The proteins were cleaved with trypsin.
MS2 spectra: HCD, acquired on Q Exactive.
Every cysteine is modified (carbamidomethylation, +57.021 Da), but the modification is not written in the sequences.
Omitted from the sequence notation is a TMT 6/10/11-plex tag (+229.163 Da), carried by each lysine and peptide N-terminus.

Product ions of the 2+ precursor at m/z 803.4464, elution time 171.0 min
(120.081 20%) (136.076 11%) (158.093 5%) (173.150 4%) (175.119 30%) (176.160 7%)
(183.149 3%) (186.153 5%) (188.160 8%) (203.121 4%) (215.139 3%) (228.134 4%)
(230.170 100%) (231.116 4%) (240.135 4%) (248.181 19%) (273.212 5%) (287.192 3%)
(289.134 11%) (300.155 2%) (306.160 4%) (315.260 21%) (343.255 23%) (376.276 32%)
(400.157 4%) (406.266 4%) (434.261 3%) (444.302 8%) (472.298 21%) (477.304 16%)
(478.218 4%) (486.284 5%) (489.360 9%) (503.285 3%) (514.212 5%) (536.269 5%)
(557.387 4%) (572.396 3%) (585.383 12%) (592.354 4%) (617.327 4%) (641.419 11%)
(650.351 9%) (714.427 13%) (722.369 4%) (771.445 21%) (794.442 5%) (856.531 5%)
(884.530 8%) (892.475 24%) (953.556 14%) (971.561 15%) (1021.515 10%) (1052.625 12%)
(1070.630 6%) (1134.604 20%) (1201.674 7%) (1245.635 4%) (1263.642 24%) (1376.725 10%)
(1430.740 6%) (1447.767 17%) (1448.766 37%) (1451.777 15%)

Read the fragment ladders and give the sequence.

Precursor m/z = 803.4464, charge = 2+, neutral mass = 1604.878 Da.

Take water plus a proton (19.018) as the start and read the y series from the C-terminus:
y1 175.119: +156.101 = R
y2 306.160: +131.041 = M
y4 536.269: +230.109 = possibly E + T, or M + V
y6 722.369: +186.100 = possibly S + V
y8 892.475: +170.106 = possibly A + V, or G + L/I
y9 1021.515: +129.040 = E
y10 1134.604: +113.089 = L/I
y11 1263.642: +129.038 = E
What is left from the last y ion to MH+: 342.24 = L/I with the terminal +229.16

The b ions, taken from the N-terminus, build up from a proton (1.007):
b1 343.255: +342.248 = L/I with the terminal +229.16
b2 472.298: +129.043 = E
b3 585.383: +113.085 = L/I
b4 714.427: +129.044 = E
b5 771.445: +57.018 = G
b6 884.530: +113.085 = L/I
b7 971.561: +87.031 = S
b8 1070.630: +99.069 = V
b9 1201.674: +131.044 = M
Last b ion to MH+ minus water: 386.20 = an unassigned stretch

Given the precursor mass, the b ion at 1201.674 and the y ion at 306.160 break bonds that are 99.06 apart: V

We match the spectrum to IELEGISVMVMR, calculated mass 1604.883 Da. Note that the steps do not separate L from I.

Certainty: secure, 99%
Labelled peaks: 158.093: y(1)-NH3 | 175.119: y(1) | 203.121: internal VM-CO | 230.170: cleaved tag | 231.116: internal VM | 289.134: y(2)-NH3 | 300.155: internal LEG | 306.160: y(2) | 315.260: a(1) | 343.255: b(1) | 444.302: a(2) | 472.298: b(2) | 536.269: y(4) | 557.387: a(3) | 585.383: b(3) | 714.427: b(4) | 722.369: y(6) | 771.445: b(5) | 794.442: precursor-H2O^2+ | 856.531: a(6) | 884.530: b(6) | 892.475: y(8) | 953.556: b(7)-H2O | 971.561: b(7) | 1021.515: y(9) | 1052.625: b(8)-H2O | 1070.630: b(8) | 1134.604: y(10) | 1201.674: b(9) | 1245.635: y(11)-H2O | 1263.642: y(11)